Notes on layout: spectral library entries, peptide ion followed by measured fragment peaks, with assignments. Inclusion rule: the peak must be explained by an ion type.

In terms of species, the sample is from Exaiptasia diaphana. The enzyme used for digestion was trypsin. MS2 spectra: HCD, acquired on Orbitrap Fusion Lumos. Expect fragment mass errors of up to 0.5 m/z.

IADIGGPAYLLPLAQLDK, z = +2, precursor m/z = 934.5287
129.12 21 "y1-H2O"; 136.09 49 "immonium Y"
147.15 15 "y1"; 185.14 22 "b2"
244.17 28 "y2-H2O"; 300.16 62 "b3"
357.23 23 "y3-H2O"; 385.24 16 "a4"
503.28 17 "y4"; 574.32 19 "y5"
784.49 100 "y7"; 785.48 35 "y7 M+1"
897.56 36 "y8"; 898.58 21 "y8 M+1"
1010.69 28 "y9"; 1173.70 24 "y10"
1341.87 23 "y12"; 1455.88 31 "y14"
1456.89 16 "y14 M+1"
Est. probability: 99%